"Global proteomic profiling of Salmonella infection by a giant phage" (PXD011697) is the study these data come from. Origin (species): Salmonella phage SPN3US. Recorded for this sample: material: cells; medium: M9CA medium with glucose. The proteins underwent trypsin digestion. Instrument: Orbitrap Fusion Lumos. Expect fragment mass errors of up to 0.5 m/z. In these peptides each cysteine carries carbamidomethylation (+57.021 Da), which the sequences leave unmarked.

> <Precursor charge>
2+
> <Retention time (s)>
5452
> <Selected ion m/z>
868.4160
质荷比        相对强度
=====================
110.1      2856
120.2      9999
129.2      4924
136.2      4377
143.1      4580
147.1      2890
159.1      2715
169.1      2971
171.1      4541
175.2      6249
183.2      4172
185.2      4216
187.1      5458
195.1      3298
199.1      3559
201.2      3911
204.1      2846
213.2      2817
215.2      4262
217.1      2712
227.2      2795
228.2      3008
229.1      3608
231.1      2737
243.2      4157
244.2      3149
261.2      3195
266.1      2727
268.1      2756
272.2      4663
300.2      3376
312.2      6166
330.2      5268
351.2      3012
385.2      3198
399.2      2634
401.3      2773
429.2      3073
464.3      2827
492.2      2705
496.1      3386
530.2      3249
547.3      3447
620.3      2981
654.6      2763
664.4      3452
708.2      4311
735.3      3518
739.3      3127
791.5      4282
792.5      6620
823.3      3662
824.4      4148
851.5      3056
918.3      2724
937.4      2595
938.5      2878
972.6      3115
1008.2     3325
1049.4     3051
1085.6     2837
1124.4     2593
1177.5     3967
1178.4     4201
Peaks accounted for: 175.2 -> y1 +R; 547.3 -> y4 +QMI; 918.3 -> y7 +ELE; 201.2 -> b2 +LS; 330.2 -> b3 +E; 401.3 -> y3-H2O; 183.2 -> b2-H2O; 312.2 -> b3-H2O
Hits:
* LSEMVEEELEQMIR	90%
Elemental formula: C72H122N18O27S2
Monoisotopic mass: 1734.8168 Da
Matched intensity: 15%
Bond coverage: 5 of 13
Neutral mass: 1734.817 Da
Residues whose order the peaks leave open: L1-S2, M4-E7, E8-E10, Q11-I13